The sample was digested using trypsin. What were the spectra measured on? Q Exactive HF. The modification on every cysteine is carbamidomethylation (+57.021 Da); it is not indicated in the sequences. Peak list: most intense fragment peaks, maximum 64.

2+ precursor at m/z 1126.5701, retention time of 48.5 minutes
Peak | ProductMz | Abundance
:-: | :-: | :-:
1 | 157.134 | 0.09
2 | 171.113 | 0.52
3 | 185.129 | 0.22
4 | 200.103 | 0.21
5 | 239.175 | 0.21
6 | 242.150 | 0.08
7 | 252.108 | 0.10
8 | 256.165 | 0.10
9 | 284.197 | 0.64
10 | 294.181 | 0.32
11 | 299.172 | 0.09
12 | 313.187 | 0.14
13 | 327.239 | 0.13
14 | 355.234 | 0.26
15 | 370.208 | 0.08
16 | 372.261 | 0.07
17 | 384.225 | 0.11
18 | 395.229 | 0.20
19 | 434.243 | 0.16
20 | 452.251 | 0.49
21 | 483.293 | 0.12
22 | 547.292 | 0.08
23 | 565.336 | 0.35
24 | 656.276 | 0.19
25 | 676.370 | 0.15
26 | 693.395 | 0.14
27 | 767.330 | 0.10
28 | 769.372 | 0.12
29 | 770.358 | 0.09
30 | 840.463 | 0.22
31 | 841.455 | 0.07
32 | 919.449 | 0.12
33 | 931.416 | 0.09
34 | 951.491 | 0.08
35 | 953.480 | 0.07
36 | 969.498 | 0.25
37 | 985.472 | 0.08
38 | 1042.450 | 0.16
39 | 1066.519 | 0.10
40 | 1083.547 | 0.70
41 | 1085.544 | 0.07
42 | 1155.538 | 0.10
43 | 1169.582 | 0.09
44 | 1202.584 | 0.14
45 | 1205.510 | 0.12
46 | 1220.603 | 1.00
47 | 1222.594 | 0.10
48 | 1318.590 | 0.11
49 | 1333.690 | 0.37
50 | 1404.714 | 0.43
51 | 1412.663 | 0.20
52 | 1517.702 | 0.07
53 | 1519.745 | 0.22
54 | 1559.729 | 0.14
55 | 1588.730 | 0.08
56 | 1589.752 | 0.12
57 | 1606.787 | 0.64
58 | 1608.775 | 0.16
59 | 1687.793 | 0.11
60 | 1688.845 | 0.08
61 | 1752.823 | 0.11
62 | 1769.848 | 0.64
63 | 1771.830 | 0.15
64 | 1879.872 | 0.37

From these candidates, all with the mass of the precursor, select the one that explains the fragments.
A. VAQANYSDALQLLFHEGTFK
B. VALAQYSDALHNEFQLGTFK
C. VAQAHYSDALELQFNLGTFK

The peptide is VALAQYSDALHNEFQLGTFK (B). Matched b and y ion counts: 6 for A, 22 for B and 8 for C.

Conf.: 99%
Explained peaks:
mz,ion
294.181,y2
395.229,y3
452.251,y4
565.336,y5
693.395,y6
840.463,y7
969.498,y8
1083.547,y9
1220.603,y10
1333.690,y11
1404.714,y12
1519.745,y13
1606.787,y14
1769.848,y15
171.113,b2
284.197,b3
355.234,b4
483.293,b5
919.449,b9
1169.582,b11
1412.663,b13
1687.793,b15
434.243,y4-18
676.370,y6-17
951.491,y8-18
1066.519,y9-17
1202.584,y10-18
1589.752,y14-17
1752.823,y15-17
327.239,a4
157.134,internal AL-28
185.129,internal AL
200.103,internal AQ
242.150,internal QL
252.108,internal HN
256.165,internal ALA
299.172,internal QLG
313.187,internal LAQ
384.225,internal ALAQ